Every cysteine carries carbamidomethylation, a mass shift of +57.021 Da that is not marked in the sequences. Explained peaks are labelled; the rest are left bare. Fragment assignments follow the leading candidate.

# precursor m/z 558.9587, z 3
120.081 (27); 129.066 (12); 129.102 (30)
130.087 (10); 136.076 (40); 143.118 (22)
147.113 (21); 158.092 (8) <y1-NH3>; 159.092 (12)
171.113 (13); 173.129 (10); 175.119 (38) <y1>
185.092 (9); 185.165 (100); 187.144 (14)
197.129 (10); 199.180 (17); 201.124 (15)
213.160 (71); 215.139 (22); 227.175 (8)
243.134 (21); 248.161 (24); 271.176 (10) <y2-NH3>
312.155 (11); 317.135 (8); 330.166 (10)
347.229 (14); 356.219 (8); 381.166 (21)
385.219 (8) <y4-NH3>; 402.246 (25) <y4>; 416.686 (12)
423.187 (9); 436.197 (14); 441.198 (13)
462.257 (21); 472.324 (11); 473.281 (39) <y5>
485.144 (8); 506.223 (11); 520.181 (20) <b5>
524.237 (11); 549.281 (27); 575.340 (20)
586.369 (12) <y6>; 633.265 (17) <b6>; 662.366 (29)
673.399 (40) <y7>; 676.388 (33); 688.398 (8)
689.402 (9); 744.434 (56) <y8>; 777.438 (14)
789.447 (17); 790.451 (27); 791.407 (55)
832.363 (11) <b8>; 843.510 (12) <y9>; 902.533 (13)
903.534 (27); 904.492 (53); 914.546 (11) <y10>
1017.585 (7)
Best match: QCSSGLQAVASIAGGIR - near certain, 99%
Calculated mass: 1673.8519 Da
Matched intensity: 23%
Backbone bonds with an ion: 10 of 16
Protein: 3-ketoacyl-CoA thiolase, peroxisomal (ACAA1, P09110)
Protein's organism: Homo sapiens
Measured neutral mass: 1673.854 Da
Likely interfering peptide: VLIEILCTR/2 at m/z 558.83, with 213.160 b2 | 436.197 y3 | 549.281 y4 | 662.366 y5 | 791.407 y6 | 904.492 y7

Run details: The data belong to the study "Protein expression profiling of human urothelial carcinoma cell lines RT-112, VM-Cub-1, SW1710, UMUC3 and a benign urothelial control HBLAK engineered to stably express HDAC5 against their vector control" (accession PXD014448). Taxon: Homo sapiens. Cells lysed in urea/thiourea/CHAPS buffer, proteins stacked in acrylamide gel, in-gel trypsin digestion; label-free LC-MS on Ultimate 3000 RSLC with 2 h gradient and Q Exactive Plus, data-dependent top10; MaxQuant LFQ. Sample details: strain: RT-112; material: cultured cells; genotype: empty vector control; health: urothelial carcinoma; medium: DMEM GlutaMAX with 10% fetal calf serum. Digestion of the proteins employed trypsin. Ions fragmented via HCD.